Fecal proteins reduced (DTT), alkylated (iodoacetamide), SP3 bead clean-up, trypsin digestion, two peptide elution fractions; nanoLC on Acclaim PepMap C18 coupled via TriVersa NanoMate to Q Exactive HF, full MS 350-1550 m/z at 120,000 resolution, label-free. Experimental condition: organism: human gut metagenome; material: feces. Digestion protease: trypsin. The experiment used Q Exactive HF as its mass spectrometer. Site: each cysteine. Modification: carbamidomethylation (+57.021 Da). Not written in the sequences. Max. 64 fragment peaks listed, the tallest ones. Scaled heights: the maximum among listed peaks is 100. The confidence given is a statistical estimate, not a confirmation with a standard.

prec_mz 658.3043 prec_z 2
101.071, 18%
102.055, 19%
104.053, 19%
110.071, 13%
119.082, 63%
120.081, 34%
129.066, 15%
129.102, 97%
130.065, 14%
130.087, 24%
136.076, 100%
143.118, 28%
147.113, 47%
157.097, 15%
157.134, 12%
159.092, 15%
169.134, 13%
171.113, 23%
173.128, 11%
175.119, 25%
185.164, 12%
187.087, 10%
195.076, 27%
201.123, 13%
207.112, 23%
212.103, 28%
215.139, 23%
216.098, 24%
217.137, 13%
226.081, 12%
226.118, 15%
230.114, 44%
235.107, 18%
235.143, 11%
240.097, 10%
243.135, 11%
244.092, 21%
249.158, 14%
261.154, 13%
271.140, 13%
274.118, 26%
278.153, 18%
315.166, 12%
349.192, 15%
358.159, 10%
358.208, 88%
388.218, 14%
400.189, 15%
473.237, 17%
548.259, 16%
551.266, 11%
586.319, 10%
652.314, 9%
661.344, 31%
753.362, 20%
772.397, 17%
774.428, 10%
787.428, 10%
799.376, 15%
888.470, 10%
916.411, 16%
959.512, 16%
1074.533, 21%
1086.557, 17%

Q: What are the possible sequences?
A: GVNEYTTAMAMK
Confidence: 99%

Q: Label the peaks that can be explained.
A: 102.06 (imm(E)), 104.05 (imm(M)), 129.10 (a2), 130.09 (y1-NH3), 136.08 (imm(Y)), 147.11 (y1), 157.10 (b2), 271.14 (b3), 278.15 (y2), 349.19 (y3), 551.27 (y5), 652.31 (y6), 753.36 (y7)

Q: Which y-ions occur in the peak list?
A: y1, y2, y3, y5, y6 and y7.

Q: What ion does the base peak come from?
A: The m/z 136.076 peak is imm(Y), meaning the immonium ion of tyrosine.

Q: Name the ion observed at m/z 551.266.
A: Peak at m/z 551.266, assigned y5: the last 5 residues (AMAMK), charge 1+.

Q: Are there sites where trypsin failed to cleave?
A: No.